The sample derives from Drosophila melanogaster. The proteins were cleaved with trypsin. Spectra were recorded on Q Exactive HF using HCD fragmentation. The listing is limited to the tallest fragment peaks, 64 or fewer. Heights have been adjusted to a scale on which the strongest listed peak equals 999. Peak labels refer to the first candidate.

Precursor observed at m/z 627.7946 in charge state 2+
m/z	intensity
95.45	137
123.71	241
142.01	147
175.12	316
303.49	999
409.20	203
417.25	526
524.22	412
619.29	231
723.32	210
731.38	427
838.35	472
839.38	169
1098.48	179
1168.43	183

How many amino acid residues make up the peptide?
11 residues in total.

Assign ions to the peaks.
- y1, 175.12
- b3, 409.20
- y3, 417.25
- b4, 524.22
- p-NH3(2+), 619.29
- b7, 723.32
- y7, 731.38
- b8, 838.35
- y10, 1098.48

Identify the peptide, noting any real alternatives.
RHDDGAADLER - 0.99

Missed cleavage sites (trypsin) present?
1: after R1.

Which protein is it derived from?
GEO07882p1 (dHYPK, Q9VFN9), residues 29 to 39.

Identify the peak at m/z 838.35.
What appears at m/z 838.35 is b8, namely the first 8 residues (RHDDGAAD), charge 1+.